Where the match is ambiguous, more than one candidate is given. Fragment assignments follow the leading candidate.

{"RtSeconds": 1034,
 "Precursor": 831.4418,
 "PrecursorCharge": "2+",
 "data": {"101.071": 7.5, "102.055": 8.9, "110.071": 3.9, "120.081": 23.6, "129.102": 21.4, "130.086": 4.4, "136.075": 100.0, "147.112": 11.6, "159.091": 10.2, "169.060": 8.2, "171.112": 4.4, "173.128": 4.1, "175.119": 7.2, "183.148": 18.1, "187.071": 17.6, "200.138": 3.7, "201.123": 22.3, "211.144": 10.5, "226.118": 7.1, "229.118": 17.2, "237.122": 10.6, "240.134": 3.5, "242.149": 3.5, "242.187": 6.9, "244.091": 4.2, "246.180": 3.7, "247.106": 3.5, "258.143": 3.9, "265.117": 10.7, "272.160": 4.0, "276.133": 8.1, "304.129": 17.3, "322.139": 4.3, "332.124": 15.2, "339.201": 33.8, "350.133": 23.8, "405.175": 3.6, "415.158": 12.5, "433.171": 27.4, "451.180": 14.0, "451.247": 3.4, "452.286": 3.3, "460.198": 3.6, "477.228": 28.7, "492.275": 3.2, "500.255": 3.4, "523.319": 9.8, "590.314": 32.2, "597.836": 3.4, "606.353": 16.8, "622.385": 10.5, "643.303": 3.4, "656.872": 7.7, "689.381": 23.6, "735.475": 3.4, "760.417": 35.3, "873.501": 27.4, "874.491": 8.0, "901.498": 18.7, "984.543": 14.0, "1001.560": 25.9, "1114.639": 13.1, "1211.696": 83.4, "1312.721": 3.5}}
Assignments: 101.071 (Imm-Q), 102.055 (a1), 129.102 (y1-H2O), 130.086 (y1-NH3), 136.075 (Imm-Y), 147.112 (y1), 169.060 (b2-H2O), 171.112 (int. AV), 173.128 (int. LS-CO), 183.148 (int. PL-CO), 187.071 (b2), 201.123 (int. LS), 211.144 (int. PL), 237.122 (int. YT-CO), 242.149 (int. LQ), 244.091 (int. NE), 247.106 (int. YT-H2O), 258.143 (y2-H2O), 265.117 (int. YT), 322.139 (a3), 332.124 (b3-H2O), 339.201 (int. PLQ), 350.133 (b3), 433.171 (b4-H2O), 451.180 (b4), 452.286 (int. PLQL), 460.198 (y4-NH3), 477.228 (y4), 492.275 (y9-H2O 2+), 523.319 (int. PLQLA), 590.314 (y5), 597.836 (y11-NH3 2+), 606.353 (y11 2+), 643.303 (b6-H2O), 656.872 (y12 2+), 689.381 (y6), 760.417 (y7), 873.501 (y8), 984.543 (y9-NH3), 1001.560 (y9), 1114.639 (y10), 1211.696 (y11)
Candidate sequences:
1) EGYTPLQLAVLSNEK (high, 99%)
Mods: none; Elemental formula: C74H120N18O25; Intensity explained: 80%; Bonds covered: 11 of 14; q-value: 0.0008; Source protein: Uncharacterized protein (DDB_G0284055, Q54Q82); Position in protein: 133-147; Taxon: Dictyostelium discoideum; Precursor neutral mass: 1660.869 Da; Order not fixed by the main ion series: E1-G2, S12-E14

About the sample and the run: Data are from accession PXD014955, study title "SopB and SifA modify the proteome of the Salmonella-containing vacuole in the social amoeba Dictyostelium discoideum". The study covers Dictyostelium discoideum and Salmonella enterica subsp. enterica serovar Typhimurium str. 14028S. Proteins were subjected to digestion with trypsin. Mass spectrometer Q Exactive, fragmentation HCD.